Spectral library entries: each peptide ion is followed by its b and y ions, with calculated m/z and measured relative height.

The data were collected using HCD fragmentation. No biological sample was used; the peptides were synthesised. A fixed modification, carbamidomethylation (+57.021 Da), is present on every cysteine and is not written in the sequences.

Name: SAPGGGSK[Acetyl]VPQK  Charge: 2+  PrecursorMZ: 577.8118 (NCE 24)
(159.076 1.0) "b2", (372.224 5.0) "y3", (498.777 100.0) "y10 2+", (534.296 1.0) "y11 2+", (783.400 2.0) "b9", (842.473 1.0) "y8", (899.495 3.0) "y9", (996.547 2.0) "y10"

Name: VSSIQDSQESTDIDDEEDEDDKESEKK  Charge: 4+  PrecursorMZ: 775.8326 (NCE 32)
(147.113 11.9) "y1", (187.108 21.4) "b2", (274.140 9.5) "b3", (275.208 19.0) "y2", (387.224 7.1) "b4", (404.250 4.8) "y3", (491.282 16.7) "y4", (515.282 14.3) "b5"
(554.262 2.4) "y9 2+", (611.775 4.8) "y10 2+", (620.325 9.5) "y5", (630.309 14.3) "b6", (676.297 11.9) "y11 2+", (717.341 9.5) "b7", (740.818 19.0) "y12 2+", (748.420 16.7) "y6"
(798.331 40.5) "y13 2+", (845.400 11.9) "b8", (855.845 100.0) "y14 2+", (863.447 11.9) "y7", (905.369 2.4) "y23 3+", (912.387 54.8) "y15 2+", (969.900 57.1) "y16 2+", (974.443 9.5) "b9"
(978.474 14.3) "y8", (1020.424 38.1) "y17 2+", (1063.940 42.8) "y18 2+", (1107.516 11.9) "y9", (1128.462 14.3) "y19 2+", (1222.543 14.3) "y10", (1277.549 4.8) "b12", (1293.520 2.4) "y22 2+"
(1351.586 9.5) "y11", (1480.629 7.1) "y12", (1595.656 2.4) "y13", (1710.682 4.8) "y14"

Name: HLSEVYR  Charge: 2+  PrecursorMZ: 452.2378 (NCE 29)
(175.119 16.0) "y1", (251.150 7.0) "b2", (338.182 34.0) "y2", (437.251 27.0) "y3", (467.225 8.0) "b4", (566.293 100.0) "y4", (729.357 1.0) "b6"

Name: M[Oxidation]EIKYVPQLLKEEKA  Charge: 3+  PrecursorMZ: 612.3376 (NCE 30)
(218.150 21.0) "y2", (277.085 34.0) "b2", (302.669 6.0) "y5 2+", (341.167 2.0) "b5 2+", (347.193 20.0) "y3", (359.211 17.0) "y6 2+", (390.169 39.0) "b3", (390.702 7.0) "b6 2+"
(415.753 14.0) "y7 2+", (439.228 13.0) "b7 2+", (476.235 14.0) "y4", (479.782 2.0) "y8 2+", (503.257 32.0) "b8 2+", (518.264 8.0) "b4", (528.308 100.0) "y9 2+", (559.799 15.0) "b9 2+"
(577.843 7.0) "y10 2+", (604.330 43.0) "y5", (616.341 5.0) "b10 2+", (659.374 12.0) "y11 2+", (681.328 22.0) "b5", (717.414 46.0) "y6", (723.422 21.0) "y12 2+", (744.910 10.0) "b12 2+"
(779.964 12.0) "y13 2+", (780.396 54.0) "b6", (809.431 11.0) "b13 2+", (830.498 28.0) "y7", (844.485 2.0) "y14 2+", (873.479 2.0) "b14 2+", (877.449 2.0) "b7", (958.557 6.0) "y8"
(1005.507 14.0) "b8", (1055.609 21.0) "y9", (1118.591 5.0) "b9", (1154.678 2.0) "y10", (1231.676 2.0) "b10", (1317.741 2.0) "y11"

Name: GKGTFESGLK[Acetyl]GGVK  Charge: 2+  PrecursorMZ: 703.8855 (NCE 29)
(147.113 15.0) "y1", (186.124 52.0) "b2", (243.145 8.0) "b3", (246.181 4.0) "y2", (303.203 6.0) "y3", (344.193 17.0) "b4", (360.224 29.0) "y4", (491.261 11.0) "b5"
(530.330 17.0) "y5", (532.293 3.0) "y10 2+", (581.299 2.0) "b12 2+", (611.327 2.0) "y12 2+", (620.304 13.0) "b6", (643.414 5.0) "y6", (675.375 18.0) "y13 2+", (700.435 28.0) "y7"
(707.336 7.0) "b7", (764.357 2.0) "b8", (787.467 61.0) "y8", (877.441 6.0) "b9", (916.510 53.0) "y9", (1047.547 12.0) "b10", (1063.578 56.0) "y10", (1104.568 3.0) "b11"
(1161.590 6.0) "b12", (1164.626 23.0) "y11", (1221.647 100.0) "y12", (1260.658 11.0) "b13"

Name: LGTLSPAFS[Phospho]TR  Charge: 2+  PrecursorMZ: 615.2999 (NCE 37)
(171.113 59.0) "b2", (175.119 54.0) "y1", (272.160 100.0) "b3", (276.167 63.0) "y2", (379.665 36.0) "y6 2+", (472.277 9.0) "b5", (590.233 7.0) "y4", (758.323 47.0) "y6"
(845.355 22.0) "y7", (958.439 6.0) "y8"